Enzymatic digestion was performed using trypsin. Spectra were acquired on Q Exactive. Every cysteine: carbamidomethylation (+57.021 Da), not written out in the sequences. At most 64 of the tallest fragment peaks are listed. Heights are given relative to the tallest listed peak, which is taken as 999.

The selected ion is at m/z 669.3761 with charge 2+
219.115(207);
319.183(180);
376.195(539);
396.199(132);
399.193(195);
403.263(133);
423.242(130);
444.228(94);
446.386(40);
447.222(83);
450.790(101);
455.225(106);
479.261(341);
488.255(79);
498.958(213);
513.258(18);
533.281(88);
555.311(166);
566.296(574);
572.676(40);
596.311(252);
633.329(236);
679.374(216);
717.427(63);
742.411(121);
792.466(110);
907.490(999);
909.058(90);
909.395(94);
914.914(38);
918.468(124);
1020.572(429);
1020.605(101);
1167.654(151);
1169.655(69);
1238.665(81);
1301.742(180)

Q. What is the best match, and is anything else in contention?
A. VAFIDLLSGAGFK
Confidence: 99%

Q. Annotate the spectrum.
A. 479.261 (y5), 566.296 (y6), 679.374 (y7), 792.466 (y8), 907.490 (y9), 1020.572 (y10), 1167.654 (y11), 1238.665 (y12), 219.115 (int. AF), 447.222 (int. AFID)

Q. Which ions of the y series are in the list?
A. y5, y6, y7, y8, y9, y10, y11 and y12.

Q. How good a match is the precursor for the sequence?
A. Calculated m/z 669.3768 implies an error of -1.1 ppm.